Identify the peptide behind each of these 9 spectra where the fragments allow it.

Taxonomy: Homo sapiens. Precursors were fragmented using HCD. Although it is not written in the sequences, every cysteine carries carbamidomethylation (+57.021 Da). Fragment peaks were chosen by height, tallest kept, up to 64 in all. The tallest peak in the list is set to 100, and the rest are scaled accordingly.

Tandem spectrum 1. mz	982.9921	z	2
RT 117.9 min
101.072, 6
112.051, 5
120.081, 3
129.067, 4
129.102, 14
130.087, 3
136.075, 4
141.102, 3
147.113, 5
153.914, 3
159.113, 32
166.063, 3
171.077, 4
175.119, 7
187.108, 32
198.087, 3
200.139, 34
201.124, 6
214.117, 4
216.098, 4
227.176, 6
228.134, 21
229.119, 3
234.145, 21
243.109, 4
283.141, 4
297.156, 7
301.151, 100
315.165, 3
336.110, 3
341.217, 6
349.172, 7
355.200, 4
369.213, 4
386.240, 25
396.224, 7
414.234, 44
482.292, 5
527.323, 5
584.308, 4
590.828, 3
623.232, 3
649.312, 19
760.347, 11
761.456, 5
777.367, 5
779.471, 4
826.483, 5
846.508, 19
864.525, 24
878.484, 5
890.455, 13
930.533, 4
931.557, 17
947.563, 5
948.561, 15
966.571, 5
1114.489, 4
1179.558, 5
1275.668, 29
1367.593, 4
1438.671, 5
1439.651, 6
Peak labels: {"Imm-Q": 101.072, "y1-H2O": 129.102, "y1-NH3": 130.087, "y1": 147.113, "a2": 159.113, "b2": 187.108, "internal NL-CO": 200.139, "internal DI-CO": 201.124, "internal VN": 214.117, "internal LI": 227.176, "internal NL": 228.134, "internal DI": 229.119, "y2": 234.145, "internal QN": 243.109, "b3-H2O": 283.141, "b3": 301.151, "internal NLI": 341.217, "y3": 349.172, "a4": 386.240, "b4-H2O": 396.224, "b4": 414.234, "b5": 527.323, "y6": 649.312, "y7-NH3": 760.347, "y7": 777.367, "y8": 890.455, "y11": 1179.558, "y14": 1438.671}
Top hit: SVNLIASTSSDIQNSVDSK - 0.99
Elemental formula: C80H137N23O34
Calculated mass: 1963.9698 Da
Bond coverage: 11 of 18
Protein's organism: Homo sapiens
Order not fixed by the main ion series: S1-V2, A6-T8, S9-D11, N14-V16

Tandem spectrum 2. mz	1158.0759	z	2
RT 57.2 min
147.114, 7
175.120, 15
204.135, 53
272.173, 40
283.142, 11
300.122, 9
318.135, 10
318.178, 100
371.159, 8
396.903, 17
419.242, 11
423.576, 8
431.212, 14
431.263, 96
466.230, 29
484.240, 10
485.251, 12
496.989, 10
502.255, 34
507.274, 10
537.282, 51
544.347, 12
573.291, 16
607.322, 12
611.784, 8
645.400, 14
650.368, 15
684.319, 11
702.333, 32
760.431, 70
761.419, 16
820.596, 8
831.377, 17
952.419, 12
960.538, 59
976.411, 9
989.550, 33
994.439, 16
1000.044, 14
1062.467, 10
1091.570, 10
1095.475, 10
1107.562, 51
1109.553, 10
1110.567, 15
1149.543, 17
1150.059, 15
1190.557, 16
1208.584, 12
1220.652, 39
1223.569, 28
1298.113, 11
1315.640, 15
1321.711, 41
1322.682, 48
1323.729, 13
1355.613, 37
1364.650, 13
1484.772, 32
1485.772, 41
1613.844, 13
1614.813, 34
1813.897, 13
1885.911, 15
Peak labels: {"y1": 147.114, "y2": 204.135, "b3-H2O": 300.122, "b3": 318.135, "y3": 318.178, "b4": 431.212, "y4": 431.263, "b5-H2O": 484.240, "b5": 502.255, "y5": 544.347, "b6": 573.291, "y6": 645.400, "b7-H2O": 684.319, "b7": 702.333, "y7": 760.431, "b8": 831.377, "y9": 960.538, "b9": 994.439, "b10": 1095.475, "y10": 1107.562, "b11-H2O": 1190.557, "b11": 1208.584, "y11": 1220.652, "y12": 1321.711, "b12": 1355.613, "y13": 1484.772, "y13 13C": 1485.772, "y16": 1813.897}
Top hit: STELAAEEYTLM(ox)SIDTIINGK - 0.99
Elemental formula: C99H163N23O38S
Calculated mass: 2314.1250 Da
Bond coverage: 17 of 20
Protein's organism: Homo sapiens
Order not fixed by the main ion series: S1-E3, S13-I14

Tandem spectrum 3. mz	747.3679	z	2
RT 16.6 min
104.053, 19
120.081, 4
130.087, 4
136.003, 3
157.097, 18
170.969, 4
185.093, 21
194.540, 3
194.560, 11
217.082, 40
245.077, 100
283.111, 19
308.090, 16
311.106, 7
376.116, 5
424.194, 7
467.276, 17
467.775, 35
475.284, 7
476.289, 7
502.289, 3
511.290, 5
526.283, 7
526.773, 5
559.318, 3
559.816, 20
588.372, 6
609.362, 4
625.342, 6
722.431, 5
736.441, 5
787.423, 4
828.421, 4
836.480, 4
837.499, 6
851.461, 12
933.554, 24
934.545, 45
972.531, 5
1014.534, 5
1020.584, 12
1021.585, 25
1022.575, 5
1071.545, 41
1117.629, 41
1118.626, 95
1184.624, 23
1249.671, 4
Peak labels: {"Imm-M": 104.053, "Imm-F": 120.081, "y1-NH3": 130.087, "a2": 217.082, "b2": 245.077, "y8 2+": 467.775, "y9-H2O 2+": 502.289, "y9 2+": 511.290, "y10 2+": 559.816, "y11 2+": 625.342, "y6": 736.441, "y8": 934.545, "y10": 1118.626, "y11": 1249.671}
Top hit: DEMPSPTFLTQ(deam)VK - 0.90
Elemental formula: C66H104N14O23S
Calculated mass: 1492.7119 Da
Bond coverage: 5 of 12
Protein's organism: Homo sapiens
Order not fixed by the main ion series: D1-E2, P6-T7, F8-K13

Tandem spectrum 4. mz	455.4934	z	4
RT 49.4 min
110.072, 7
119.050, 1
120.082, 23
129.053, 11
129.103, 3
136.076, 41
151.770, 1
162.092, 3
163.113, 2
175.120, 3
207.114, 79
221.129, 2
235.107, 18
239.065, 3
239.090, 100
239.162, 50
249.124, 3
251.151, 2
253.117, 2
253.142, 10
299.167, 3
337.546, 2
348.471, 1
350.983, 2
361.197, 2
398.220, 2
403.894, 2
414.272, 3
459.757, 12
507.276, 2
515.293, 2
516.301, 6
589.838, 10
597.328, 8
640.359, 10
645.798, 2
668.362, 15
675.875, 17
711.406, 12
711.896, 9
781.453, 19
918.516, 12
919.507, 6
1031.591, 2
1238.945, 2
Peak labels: {"Imm-H": 110.072, "Imm-F": 120.082, "Imm-Y": 136.076, "y1": 175.120, "a2": 207.114, "internal TF-CO": 221.129, "b2": 235.107, "internal TF": 249.124, "internal LH": 251.151, "y4 2+": 299.167, "y2": 361.197, "internal FLH": 398.220, "y7 2+": 459.757, "y8 2+": 516.301, "y9 2+": 589.838, "y4": 597.328, "y10 2+": 640.359, "y5": 668.362, "y11 2+": 675.875, "y12 2+": 711.406, "y6": 781.453, "y7": 918.516, "y8": 1031.591}
Top hit: SFYAATFLHLAHVWR - 0.99
Elemental formula: C89H123N23O19
Calculated mass: 1817.9366 Da
Bond coverage: 12 of 14
Protein's organism: Homo sapiens
Order not fixed by the main ion series: S1-F2, H12-V13

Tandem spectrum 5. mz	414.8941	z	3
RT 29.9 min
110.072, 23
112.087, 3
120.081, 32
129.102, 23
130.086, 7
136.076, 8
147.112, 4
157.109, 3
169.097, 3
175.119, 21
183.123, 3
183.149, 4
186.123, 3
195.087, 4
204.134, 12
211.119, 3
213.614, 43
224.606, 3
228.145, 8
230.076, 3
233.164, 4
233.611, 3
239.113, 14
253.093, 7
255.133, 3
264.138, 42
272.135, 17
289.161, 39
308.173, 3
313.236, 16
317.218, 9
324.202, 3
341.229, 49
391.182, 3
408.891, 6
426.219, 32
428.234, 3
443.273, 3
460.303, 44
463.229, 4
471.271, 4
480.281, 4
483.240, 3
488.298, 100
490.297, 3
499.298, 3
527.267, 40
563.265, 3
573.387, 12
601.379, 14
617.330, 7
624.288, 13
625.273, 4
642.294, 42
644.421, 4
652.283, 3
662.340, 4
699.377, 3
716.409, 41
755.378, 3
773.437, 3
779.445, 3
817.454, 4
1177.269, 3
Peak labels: {"Imm-H": 110.072, "Imm-R-NH3": 112.087, "Imm-F": 120.081, "y1-H2O": 157.109, "y1": 175.119, "b2-NH3": 211.119, "y3 2+": 213.614, "b2": 228.145, "internal TH": 239.113, "y4-H2O 2+": 255.133, "y4 2+": 264.138, "y2-NH3": 272.135, "y2": 289.161, "a3": 313.236, "b3-NH3": 324.202, "b3": 341.229, "prec-H2O 3+": 408.891, "y3": 426.219, "a4": 460.303, "b4-NH3": 471.271, "b4": 488.298, "y4": 527.267, "a5": 573.387, "b5": 601.379, "y5-H2O": 624.288, "y5-NH3": 625.273, "y5": 642.294, "b6-NH3": 699.377, "b6": 716.409, "y6": 755.378, "b7": 817.454}
Top hit: RAIFIDTHNR - 0.99
Elemental formula: C54H87N19O15
Calculated mass: 1241.6629 Da
Bond coverage: 8 of 9
Protein's organism: Homo sapiens
Order not fixed by the main ion series: R1-A2

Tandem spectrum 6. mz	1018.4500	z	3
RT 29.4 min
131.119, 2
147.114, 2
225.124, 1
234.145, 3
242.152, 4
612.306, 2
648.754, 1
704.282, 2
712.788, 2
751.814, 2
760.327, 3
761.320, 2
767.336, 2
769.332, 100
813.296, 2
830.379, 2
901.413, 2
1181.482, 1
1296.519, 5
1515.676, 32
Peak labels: {"y1": 147.114, "y2": 234.145, "y6": 612.306, "y8": 830.379, "y9": 901.413, "y14": 1515.676}
Top hit: DSFRNCLLSCERLQDEEASMGASYSK - 0.60

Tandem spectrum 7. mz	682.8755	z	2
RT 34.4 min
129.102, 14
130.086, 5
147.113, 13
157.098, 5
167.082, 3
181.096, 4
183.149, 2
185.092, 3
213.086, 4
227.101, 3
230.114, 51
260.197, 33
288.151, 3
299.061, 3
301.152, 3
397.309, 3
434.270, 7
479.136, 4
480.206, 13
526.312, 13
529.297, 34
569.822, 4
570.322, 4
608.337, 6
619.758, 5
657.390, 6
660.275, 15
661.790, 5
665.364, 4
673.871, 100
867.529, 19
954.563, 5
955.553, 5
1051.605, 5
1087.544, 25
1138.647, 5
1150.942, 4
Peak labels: {"y1-H2O": 129.102, "y1-NH3": 130.086, "y1": 147.113, "internal PS-CO": 157.098, "internal PS-H2O": 167.082, "internal PS": 185.092, "b2": 227.101, "y2": 260.197, "y8 2+": 434.270, "b5-H2O": 480.206, "y10 2+": 526.312, "y5": 529.297, "y11 2+": 569.822, "y11 2+ 13C": 570.322, "internal PIKPGD": 608.337, "y6": 657.390, "prec-H2O 2+": 673.871, "y8": 867.529, "y9": 954.563, "y10": 1051.605, "b11-H2O": 1087.544, "y11": 1138.647}
Top hit: EPSPSPIKPGDIK - 0.99
Elemental formula: C61H101N15O20
Calculated mass: 1363.7347 Da
Bond coverage: 8 of 12
Protein's organism: Homo sapiens
Order not fixed by the main ion series: E1-P2, P6-I7, P9-D11

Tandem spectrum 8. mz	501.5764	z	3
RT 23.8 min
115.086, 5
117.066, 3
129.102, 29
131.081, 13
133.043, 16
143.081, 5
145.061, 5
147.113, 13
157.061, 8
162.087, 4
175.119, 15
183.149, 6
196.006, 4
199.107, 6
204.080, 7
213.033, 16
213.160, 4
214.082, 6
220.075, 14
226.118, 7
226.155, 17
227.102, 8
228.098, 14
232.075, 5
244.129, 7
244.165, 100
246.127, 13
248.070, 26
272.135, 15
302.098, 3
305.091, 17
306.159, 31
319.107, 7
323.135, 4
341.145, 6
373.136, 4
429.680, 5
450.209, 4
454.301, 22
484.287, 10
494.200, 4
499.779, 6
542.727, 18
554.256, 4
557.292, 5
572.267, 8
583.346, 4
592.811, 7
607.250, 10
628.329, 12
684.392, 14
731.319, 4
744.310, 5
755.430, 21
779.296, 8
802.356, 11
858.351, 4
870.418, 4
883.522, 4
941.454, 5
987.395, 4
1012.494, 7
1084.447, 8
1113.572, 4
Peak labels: {"y1-H2O": 129.102, "Imm-C(cam)": 133.043, "y1": 147.113, "a2": 220.075, "y2-H2O": 226.155, "y2": 244.165, "b2": 248.070, "internal ADD": 302.098, "b3": 319.107, "internal AADD": 373.136, "y4": 454.301, "y9 2+": 499.779, "y10 2+": 557.292, "y5": 583.346, "y11 2+": 592.811, "y12 2+": 628.329, "y6": 684.392, "y7": 755.430, "y8": 883.522, "y10": 1113.572}
Top hit: SCAADDKATEPLPK - 0.99
Elemental formula: C62H103N17O24S
Calculated mass: 1501.7083 Da
Bond coverage: 11 of 13
Protein's organism: Homo sapiens
Order not fixed by the main ion series: S1-C2, P11-L12

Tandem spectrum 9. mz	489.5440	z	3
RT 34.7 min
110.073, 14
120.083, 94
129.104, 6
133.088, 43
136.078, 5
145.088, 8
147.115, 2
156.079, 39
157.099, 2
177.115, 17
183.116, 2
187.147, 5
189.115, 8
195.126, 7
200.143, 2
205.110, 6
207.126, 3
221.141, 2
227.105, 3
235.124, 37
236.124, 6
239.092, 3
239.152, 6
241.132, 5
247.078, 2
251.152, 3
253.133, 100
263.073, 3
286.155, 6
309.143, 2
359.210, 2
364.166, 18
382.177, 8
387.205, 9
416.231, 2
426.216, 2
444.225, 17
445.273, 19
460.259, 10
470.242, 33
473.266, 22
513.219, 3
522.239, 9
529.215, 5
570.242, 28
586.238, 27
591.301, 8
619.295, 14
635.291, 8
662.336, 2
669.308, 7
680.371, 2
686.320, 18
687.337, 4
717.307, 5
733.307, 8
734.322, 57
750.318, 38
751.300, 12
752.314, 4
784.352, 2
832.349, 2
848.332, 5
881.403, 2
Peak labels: {"Imm-H": 110.073, "Imm-F": 120.083, "y1": 156.079, "internal EP": 227.105, "y2-H2O": 235.124, "internal MD": 247.078, "y2": 253.133, "b2": 286.155, "a3": 359.210, "y3-H2O": 364.166, "y3": 382.177, "b3": 387.205, "b4-H2O": 470.242, "y5-CH4SO": 522.239, "y4": 529.215, "y5": 586.238, "a5": 591.301, "b5": 619.295, "y6-CH4SO": 669.308, "y6": 733.307, "b6": 734.322, "y7": 848.332}
Top hit: RETTMDFGM(ox)EPH - 0.98
Elemental formula: C60H91N17O22S2
Calculated mass: 1465.5966 Da
Bond coverage: 9 of 11
Protein's organism: Homo sapiens
Order not fixed by the main ion series: R1-E2, T4-M5